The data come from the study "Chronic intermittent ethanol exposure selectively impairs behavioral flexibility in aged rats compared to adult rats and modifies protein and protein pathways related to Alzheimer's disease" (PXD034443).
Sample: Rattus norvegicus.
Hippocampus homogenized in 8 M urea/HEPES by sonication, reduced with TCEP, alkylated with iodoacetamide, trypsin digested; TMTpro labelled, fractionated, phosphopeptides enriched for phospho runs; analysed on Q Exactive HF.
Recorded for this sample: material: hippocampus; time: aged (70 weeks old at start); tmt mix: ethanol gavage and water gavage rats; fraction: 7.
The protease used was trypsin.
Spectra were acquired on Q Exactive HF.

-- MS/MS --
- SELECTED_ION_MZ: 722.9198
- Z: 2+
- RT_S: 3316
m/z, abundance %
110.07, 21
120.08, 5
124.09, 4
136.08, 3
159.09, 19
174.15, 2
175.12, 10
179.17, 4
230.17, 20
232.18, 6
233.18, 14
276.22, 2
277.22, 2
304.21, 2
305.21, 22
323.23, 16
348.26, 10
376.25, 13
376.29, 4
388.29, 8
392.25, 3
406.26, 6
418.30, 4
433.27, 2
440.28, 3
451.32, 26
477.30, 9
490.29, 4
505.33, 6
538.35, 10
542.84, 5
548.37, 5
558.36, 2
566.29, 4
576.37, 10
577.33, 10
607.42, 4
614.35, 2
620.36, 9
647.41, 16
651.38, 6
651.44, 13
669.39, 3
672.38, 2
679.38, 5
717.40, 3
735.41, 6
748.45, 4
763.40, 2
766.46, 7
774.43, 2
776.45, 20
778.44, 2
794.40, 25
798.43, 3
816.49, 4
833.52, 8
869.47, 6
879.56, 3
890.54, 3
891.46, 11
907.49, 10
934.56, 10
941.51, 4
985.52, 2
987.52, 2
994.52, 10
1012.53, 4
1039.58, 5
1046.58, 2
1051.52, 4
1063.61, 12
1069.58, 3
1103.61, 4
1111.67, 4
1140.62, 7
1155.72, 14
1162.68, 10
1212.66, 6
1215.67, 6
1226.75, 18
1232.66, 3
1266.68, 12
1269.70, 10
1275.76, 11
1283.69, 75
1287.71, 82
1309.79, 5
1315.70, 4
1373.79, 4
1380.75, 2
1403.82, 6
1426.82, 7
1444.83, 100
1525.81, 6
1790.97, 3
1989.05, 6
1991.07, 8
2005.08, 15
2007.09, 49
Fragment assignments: {"parent": 1444.83, "y1": 451.32, "b4": 794.40, "whole tag": 305.21, "y3": 651.44, "b6": 994.52, "y2": 538.35, "b5": 907.49, "y4": 766.46, "a3": 651.38, "b1": 406.26, "y6": 1039.58, "b3": 679.38, "b2": 566.29, "y4-H2O": 748.45}
Matches: {"[TMTpro]-TC[Carbamidomethyl]LDLSK[TMTpro]": 0.90}
Chemical formula: C50[13C]14H111N11[15N]4O19S | Error: -0.1 ppm | Source protein: Islet cell autoantigen 1 (Ica1, Q63054) | Position in protein: 68-74 | Residues the ladder does not order: none